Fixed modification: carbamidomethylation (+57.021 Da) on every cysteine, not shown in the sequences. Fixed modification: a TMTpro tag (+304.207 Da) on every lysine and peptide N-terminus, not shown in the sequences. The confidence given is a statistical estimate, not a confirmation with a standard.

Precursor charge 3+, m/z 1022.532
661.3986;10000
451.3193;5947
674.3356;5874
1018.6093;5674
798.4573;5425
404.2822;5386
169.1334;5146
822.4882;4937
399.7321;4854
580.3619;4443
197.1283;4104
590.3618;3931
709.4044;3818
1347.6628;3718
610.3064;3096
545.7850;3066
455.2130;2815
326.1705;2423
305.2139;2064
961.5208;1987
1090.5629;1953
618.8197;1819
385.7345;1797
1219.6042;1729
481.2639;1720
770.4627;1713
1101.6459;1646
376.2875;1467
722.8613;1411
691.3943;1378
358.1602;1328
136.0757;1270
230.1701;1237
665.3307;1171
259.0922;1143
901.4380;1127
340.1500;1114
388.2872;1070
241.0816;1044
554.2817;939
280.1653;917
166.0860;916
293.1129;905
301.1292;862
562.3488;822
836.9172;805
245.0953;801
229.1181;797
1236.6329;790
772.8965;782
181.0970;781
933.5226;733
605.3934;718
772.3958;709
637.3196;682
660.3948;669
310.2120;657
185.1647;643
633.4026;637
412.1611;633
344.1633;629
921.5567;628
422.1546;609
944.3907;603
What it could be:
* VWAHYEEQPVEEVM(+15.99)PVLEEK, 0.99
Modifications: oxidation on M14
Formula: C127[13C]14H215N27[15N]4O42S
Share of listed intensity explained: 90%
Protein: Staphylococcal nuclease domain-containing protein 1 (Snd1, Q66X93)
Organism: Rattus norvegicus
Neutral mass: 3064.574 Da
Labelled peaks:
661.3986;10000 <b(3)>
451.3193;5947 <y(1)>
674.3356;5874 <b(8)++>
1018.6093;5674 <y(6)>
798.4573;5425 <b(4)>
404.2822;5386 <b(1)>
169.1334;5146 <internal PV-CO>
822.4882;4937 <y(4)>
399.7321;4854 <b(4)++>
580.3619;4443 <y(2)>
197.1283;4104 <internal PV>
590.3618;3931 <b(2)>
709.4044;3818 <y(3)>
1347.6628;3718 <b(8)>
610.3064;3096 <b(7)++>
545.7850;3066 <b(6)++>
455.2130;2815 <internal PVEE>
326.1705;2423 <internal PVE>
305.2139;2064 <tag ion>
961.5208;1987 <b(5)>
1090.5629;1953 <b(6)>
618.8197;1819 <none>
385.7345;1797 <none>
1219.6042;1729 <b(7)>
481.2639;1720 <b(5)++>
770.4627;1713 <a(4)>
1101.6459;1646 <y(7)-CH4SO>
376.2875;1467 <a(1)>
722.8613;1411 <b(9)++>
691.3943;1378 <y(3)-H2O>
358.1602;1328 <internal VEE>
136.0757;1270 <imm Y>
230.1701;1237 <none>
665.3307;1171 <b(8)-H2O++>
259.0922;1143 <internal EE>
901.4380;1127 <b(12)++>
340.1500;1114 <internal VEE-H2O>
388.2872;1070 <none>
241.0816;1044 <internal EE-H2O>
554.2817;939 <internal PVEEV>
280.1653;917 <none>
166.0860;916 <none>
293.1129;905 <internal YE>
301.1292;862 <internal HY>
562.3488;822 <y(2)-H2O>
836.9172;805 <b(11)++>
245.0953;801 <internal M(+15.99)P>
229.1181;797 <internal VE>
1236.6329;790 <none>
772.8965;782 <b(10)++ M+1>
181.0970;781 <none>
933.5226;733 <a(5)>
605.3934;718 <none>
772.3958;709 <b(10)++>
637.3196;682 <none>
660.3948;669 <none>
310.2120;657 <internal PVL>
185.1647;643 <none>
633.4026;637 <a(3)>
412.1611;633 <none>
344.1633;629 <internal VM(+15.99)P>
921.5567;628 <y(5)>
422.1546;609 <internal YEE>
944.3907;603 <none>

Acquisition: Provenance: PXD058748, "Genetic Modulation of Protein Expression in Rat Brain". The origin of the sample is Rattus norvegicus. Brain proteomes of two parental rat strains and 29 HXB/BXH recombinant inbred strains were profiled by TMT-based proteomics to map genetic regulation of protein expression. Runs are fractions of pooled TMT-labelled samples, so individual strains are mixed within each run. Sample conditions: material: whole brain. The digest was prepared with trypsin. Peptides were fragmented with HCD and the spectra were recorded on Orbitrap Fusion.